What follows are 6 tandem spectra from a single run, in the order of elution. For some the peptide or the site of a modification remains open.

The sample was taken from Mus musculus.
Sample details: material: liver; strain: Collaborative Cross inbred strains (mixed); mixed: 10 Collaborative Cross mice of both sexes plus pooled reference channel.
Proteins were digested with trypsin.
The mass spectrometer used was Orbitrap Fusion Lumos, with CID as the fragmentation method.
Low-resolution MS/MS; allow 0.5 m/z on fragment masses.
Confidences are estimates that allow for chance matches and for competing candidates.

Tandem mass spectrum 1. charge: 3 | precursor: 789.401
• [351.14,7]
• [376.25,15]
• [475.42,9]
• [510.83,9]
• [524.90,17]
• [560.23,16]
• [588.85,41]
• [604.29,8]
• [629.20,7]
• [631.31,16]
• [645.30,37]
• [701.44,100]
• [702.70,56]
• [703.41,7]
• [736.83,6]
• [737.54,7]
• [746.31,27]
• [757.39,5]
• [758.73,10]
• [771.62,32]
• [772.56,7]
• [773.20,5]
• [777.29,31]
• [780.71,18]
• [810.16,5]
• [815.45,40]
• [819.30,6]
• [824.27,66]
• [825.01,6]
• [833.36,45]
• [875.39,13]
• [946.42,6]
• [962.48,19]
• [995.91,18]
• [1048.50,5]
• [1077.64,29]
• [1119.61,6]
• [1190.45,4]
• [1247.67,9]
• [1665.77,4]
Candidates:
- [TMT6plex]-MMHGGTGFAGIDSSSPEVK[TMT6plex], probability 99%
Formula: C96[13C]8H166N24[15N]2O32S2
Monoisotopic mass: 2365.1812 Da
Intensity explained: 76%
From protein: Poly(rC)-binding protein 1 (Pcbp1, P60335)
Location: 250-268
Taxon: Mus musculus
Interpreted peaks:
• [351.14,7] [y4++]
• [376.25,15] [y1]
• [475.42,9] [y2]
• [510.83,9] [n/a]
• [524.90,17] [b8++]
• [560.23,16] [b9++]
• [588.85,41] [b10++]
• [604.29,8] [y3]
• [629.20,7] [b3]
• [631.31,16] [n/a]
• [645.30,37] [b11++]
• [701.44,100] [y4]
• [702.70,56] [b12++]
• [703.41,7] [n/a]
• [736.83,6] [n/a]
• [737.54,7] [b13-H2O++]
• [746.31,27] [b13++]
• [757.39,5] [n/a]
• [758.73,10] [n/a]
• [771.62,32] [n/a]
• [772.56,7] [n/a]
• [773.20,5] [n/a]
• [777.29,31] [n/a]
• [780.71,18] [b14-H2O++]
• [810.16,5] [n/a]
• [815.45,40] [n/a]
• [819.30,6] [n/a]
• [824.27,66] [b15-H2O++]
• [825.01,6] [n/a]
• [833.36,45] [b15++]
• [875.39,13] [y6]
• [946.42,6] [b17++]
• [962.48,19] [y7]
• [995.91,18] [b18++]
• [1048.50,5] [b8]
• [1077.64,29] [y8]
• [1119.61,6] [b9]
• [1190.45,4] [y9]
• [1247.67,9] [y10]
• [1665.77,4] [b15]

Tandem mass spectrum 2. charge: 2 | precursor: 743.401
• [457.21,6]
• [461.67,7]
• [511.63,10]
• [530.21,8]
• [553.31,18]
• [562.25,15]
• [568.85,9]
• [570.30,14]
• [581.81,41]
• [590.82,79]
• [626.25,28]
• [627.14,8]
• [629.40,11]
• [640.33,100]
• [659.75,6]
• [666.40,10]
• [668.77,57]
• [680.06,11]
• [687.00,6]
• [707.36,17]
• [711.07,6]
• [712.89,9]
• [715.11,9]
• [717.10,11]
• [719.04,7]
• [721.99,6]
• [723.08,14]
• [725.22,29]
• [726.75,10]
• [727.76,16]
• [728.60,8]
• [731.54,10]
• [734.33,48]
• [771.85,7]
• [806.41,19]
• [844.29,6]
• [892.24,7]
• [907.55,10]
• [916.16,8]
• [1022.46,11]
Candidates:
- [TMT6plex]-NLLHVTDTGVGM, probability 99%
Formula: C61[13C]4H109N16[15N]O20S
Monoisotopic mass: 1484.7860 Da
Intensity explained: 55%
From protein: Endoplasmin (Hsp90b1, P08113)
Location: 143-154
Taxon: Mus musculus
Interpreted peaks:
• [457.21,6] [b2]
• [461.67,7] [n/a]
• [511.63,10] [n/a]
• [530.21,8] [n/a]
• [553.31,18] [b3-NH3]
• [562.25,15] [b8++]
• [568.85,9] [n/a]
• [570.30,14] [b3]
• [581.81,41] [n/a]
• [590.82,79] [b9++]
• [626.25,28] [n/a]
• [627.14,8] [n/a]
• [629.40,11] [n/a]
• [640.33,100] [b10++]
• [659.75,6] [n/a]
• [666.40,10] [n/a]
• [668.77,57] [b11++]
• [680.06,11] [n/a]
• [687.00,6] [n/a]
• [707.36,17] [b4]
• [711.07,6] [n/a]
• [712.89,9] [n/a]
• [715.11,9] [n/a]
• [717.10,11] [n/a]
• [719.04,7] [n/a]
• [721.99,6] [n/a]
• [723.08,14] [n/a]
• [725.22,29] [n/a]
• [726.75,10] [n/a]
• [727.76,16] [n/a]
• [728.60,8] [n/a]
• [731.54,10] [n/a]
• [734.33,48] [precursor-H2O++]
• [771.85,7] [n/a]
• [806.41,19] [b5]
• [844.29,6] [n/a]
• [892.24,7] [n/a]
• [907.55,10] [b6]
• [916.16,8] [n/a]
• [1022.46,11] [b7]

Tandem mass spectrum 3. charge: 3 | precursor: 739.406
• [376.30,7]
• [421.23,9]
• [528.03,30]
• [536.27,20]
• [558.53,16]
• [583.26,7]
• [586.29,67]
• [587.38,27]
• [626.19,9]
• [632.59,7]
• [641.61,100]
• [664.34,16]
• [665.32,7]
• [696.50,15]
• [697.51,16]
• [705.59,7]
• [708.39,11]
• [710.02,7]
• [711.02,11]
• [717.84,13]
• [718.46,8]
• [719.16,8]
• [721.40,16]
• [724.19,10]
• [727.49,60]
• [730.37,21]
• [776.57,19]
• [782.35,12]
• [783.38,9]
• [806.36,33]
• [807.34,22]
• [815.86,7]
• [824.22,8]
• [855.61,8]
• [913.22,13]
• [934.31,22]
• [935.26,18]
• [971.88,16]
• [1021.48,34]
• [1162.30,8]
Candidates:
- [TMT6plex]-GSLVPVSNANLQAAQDFVR picked at isotope +1, probability 70%
- [TMT6plex]-GSLVPVSNANLQAAQ[Deamidated]DFVR, probability 10%
Interpreted peaks for the leading candidate:
• [376.30,7] [n/a]
• [421.23,9] [y3]
• [528.03,30] [b9++]
• [536.27,20] [y4]
• [558.53,16] [n/a]
• [583.26,7] [n/a]
• [586.29,67] [b4]
• [587.38,27] [b4 iso1]
• [626.19,9] [n/a]
• [632.59,7] [b11-H2O++]
• [641.61,100] [b11++]
• [664.34,16] [y5]
• [665.32,7] [n/a]
• [696.50,15] [b12-H2O++]
• [697.51,16] [n/a]
• [705.59,7] [b12++]
• [708.39,11] [y13-H2O++]
• [710.02,7] [n/a]
• [711.02,11] [n/a]
• [717.84,13] [y13++]
• [718.46,8] [n/a]
• [719.16,8] [n/a]
• [721.40,16] [n/a]
• [724.19,10] [n/a]
• [727.49,60] [n/a]
• [730.37,21] [n/a]
• [776.57,19] [b14++]
• [782.35,12] [b6]
• [783.38,9] [n/a]
• [806.36,33] [y7]
• [807.34,22] [n/a]
• [815.86,7] [y15++]
• [824.22,8] [n/a]
• [855.61,8] [n/a]
• [913.22,13] [n/a]
• [934.31,22] [y8]
• [935.26,18] [n/a]
• [971.88,16] [b17++]
• [1021.48,34] [b18++]
• [1162.30,8] [n/a]

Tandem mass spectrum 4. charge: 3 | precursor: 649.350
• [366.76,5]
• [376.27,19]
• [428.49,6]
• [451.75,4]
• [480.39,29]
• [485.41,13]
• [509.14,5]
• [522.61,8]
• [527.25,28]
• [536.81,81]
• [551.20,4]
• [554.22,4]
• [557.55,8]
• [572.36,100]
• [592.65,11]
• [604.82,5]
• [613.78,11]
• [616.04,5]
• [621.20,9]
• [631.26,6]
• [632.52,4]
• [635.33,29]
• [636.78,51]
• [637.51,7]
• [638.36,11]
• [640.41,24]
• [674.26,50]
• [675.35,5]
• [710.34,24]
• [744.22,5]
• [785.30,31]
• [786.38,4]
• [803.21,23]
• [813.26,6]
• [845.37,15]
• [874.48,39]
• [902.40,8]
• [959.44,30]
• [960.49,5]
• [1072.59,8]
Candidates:
- [TMT6plex]-EYLPIGGLAEFC[Trioxidation]K[TMT6plex], probability 90%
Formula: C83[13C]8H142N16[15N]2O26S
Monoisotopic mass: 1945.0272 Da
Intensity explained: 78%
From protein: Aspartate aminotransferase, mitochondrial (Got2, P05202)
Location: 95-107
Taxon: Mus musculus
Interpreted peaks:
• [366.76,5] [n/a]
• [376.27,19] [y1]
• [428.49,6] [n/a]
• [451.75,4] [b6++]
• [480.39,29] [b7++]
• [485.41,13] [y6-H2O++]
• [509.14,5] [y2-H2O]
• [522.61,8] [y7++]
• [527.25,28] [y2]
• [536.81,81] [b8++]
• [551.20,4] [y8++]
• [554.22,4] [n/a]
• [557.55,8] [n/a]
• [572.36,100] [b9++]
• [592.65,11] [n/a]
• [604.82,5] [n/a]
• [613.78,11] [n/a]
• [616.04,5] [n/a]
• [621.20,9] [n/a]
• [631.26,6] [n/a]
• [632.52,4] [n/a]
• [635.33,29] [b3]
• [636.78,51] [b10++]
• [637.51,7] [n/a]
• [638.36,11] [n/a]
• [640.41,24] [n/a]
• [674.26,50] [y3]
• [675.35,5] [y3 iso1]
• [710.34,24] [b11++]
• [744.22,5] [n/a]
• [785.30,31] [n/a]
• [786.38,4] [n/a]
• [803.21,23] [y4]
• [813.26,6] [n/a]
• [845.37,15] [b5]
• [874.48,39] [y5]
• [902.40,8] [b6]
• [959.44,30] [b7]
• [960.49,5] [b7 iso1]
• [1072.59,8] [b8]

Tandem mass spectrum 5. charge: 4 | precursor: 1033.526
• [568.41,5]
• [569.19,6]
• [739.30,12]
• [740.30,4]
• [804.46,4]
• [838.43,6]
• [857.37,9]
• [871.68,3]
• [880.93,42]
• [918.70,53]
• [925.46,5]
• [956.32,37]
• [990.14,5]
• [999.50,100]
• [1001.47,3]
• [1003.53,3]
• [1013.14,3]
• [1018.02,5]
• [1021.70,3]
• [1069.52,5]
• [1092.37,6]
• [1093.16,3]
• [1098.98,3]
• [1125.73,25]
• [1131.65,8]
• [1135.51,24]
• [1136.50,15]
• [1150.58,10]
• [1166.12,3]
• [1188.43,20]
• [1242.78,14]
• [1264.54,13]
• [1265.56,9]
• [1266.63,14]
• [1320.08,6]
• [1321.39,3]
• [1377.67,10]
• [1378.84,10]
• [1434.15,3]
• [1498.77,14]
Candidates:
- [TMT6plex]-HNADFC[Carbamidomethyl]YK[TMT6plex]LPDSVTFEEGALIEPLSVGIYAC[Carbamidomethyl]R picked at isotope +1, probability 85%
Formula: C180[13C]8H287N43[15N]2O55S2
Monoisotopic mass: 4129.0695 Da
Intensity explained: 72%
From protein: Sorbitol dehydrogenase (Sord, Q64442)
Location: 135-166
Taxon: Mus musculus
Interpreted peaks:
• [568.41,5] [y10++]
• [569.19,6] [y4]
• [739.30,12] [y6]
• [740.30,4] [y6 iso1]
• [804.46,4] [b9++]
• [838.43,6] [y7]
• [857.37,9] [b18+++]
• [871.68,3] [n/a]
• [880.93,42] [b19+++]
• [918.70,53] [b20+++]
• [925.46,5] [y8]
• [956.32,37] [b21+++ or b6-H2O]
• [990.14,5] [n/a]
• [999.50,100] [b22+++]
• [1001.47,3] [n/a]
• [1003.53,3] [n/a]
• [1013.14,3] [n/a]
• [1018.02,5] [n/a]
• [1021.70,3] [n/a]
• [1069.52,5] [n/a]
• [1092.37,6] [n/a]
• [1093.16,3] [n/a]
• [1098.98,3] [n/a]
• [1125.73,25] [n/a]
• [1131.65,8] [n/a]
• [1135.51,24] [y10]
• [1136.50,15] [y10 iso1]
• [1150.58,10] [b27+++]
• [1166.12,3] [n/a]
• [1188.43,20] [n/a]
• [1242.78,14] [n/a]
• [1264.54,13] [y11]
• [1265.56,9] [y11 iso1]
• [1266.63,14] [n/a]
• [1320.08,6] [n/a]
• [1321.39,3] [n/a]
• [1377.67,10] [y12]
• [1378.84,10] [y12 iso1]
• [1434.15,3] [b21++]
• [1498.77,14] [n/a]

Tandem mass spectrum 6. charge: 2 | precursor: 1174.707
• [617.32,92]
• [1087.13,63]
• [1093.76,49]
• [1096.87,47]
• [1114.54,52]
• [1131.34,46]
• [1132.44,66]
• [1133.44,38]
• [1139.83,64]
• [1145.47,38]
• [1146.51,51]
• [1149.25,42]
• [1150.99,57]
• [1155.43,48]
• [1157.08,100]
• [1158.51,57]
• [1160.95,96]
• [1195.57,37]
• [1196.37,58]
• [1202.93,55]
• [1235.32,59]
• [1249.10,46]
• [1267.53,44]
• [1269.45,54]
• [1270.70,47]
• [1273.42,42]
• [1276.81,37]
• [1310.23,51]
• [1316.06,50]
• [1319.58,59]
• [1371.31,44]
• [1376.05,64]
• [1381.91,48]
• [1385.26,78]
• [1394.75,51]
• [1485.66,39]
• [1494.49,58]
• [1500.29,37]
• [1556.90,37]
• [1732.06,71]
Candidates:
- [TMT6plex]-ILVNSITSLVNTFVPSGK[TMT6plex] picked at isotope +1, probability 50%
- [TMT6plex]-ILVN[Deamidated]SITSLVNTFVPSGK[TMT6plex], probability 5%
Interpreted peaks for the leading candidate:
• [617.32,92] [y4]
• [1087.13,63] [n/a]
• [1093.76,49] [n/a]
• [1096.87,47] [n/a]
• [1114.54,52] [n/a]
• [1131.34,46] [n/a]
• [1132.44,66] [n/a]
• [1133.44,38] [n/a]
• [1139.83,64] [n/a]
• [1145.47,38] [n/a]
• [1146.51,51] [n/a]
• [1149.25,42] [n/a]
• [1150.99,57] [n/a]
• [1155.43,48] [n/a]
• [1157.08,100] [n/a]
• [1158.51,57] [n/a]
• [1160.95,96] [n/a]
• [1195.57,37] [n/a]
• [1196.37,58] [n/a]
• [1202.93,55] [n/a]
• [1235.32,59] [n/a]
• [1249.10,46] [n/a]
• [1267.53,44] [n/a]
• [1269.45,54] [n/a]
• [1270.70,47] [n/a]
• [1273.42,42] [n/a]
• [1276.81,37] [n/a]
• [1310.23,51] [n/a]
• [1316.06,50] [n/a]
• [1319.58,59] [n/a]
• [1371.31,44] [n/a]
• [1376.05,64] [n/a]
• [1381.91,48] [n/a]
• [1385.26,78] [n/a]
• [1394.75,51] [n/a]
• [1485.66,39] [n/a]
• [1494.49,58] [n/a]
• [1500.29,37] [n/a]
• [1556.90,37] [n/a]
• [1732.06,71] [n/a]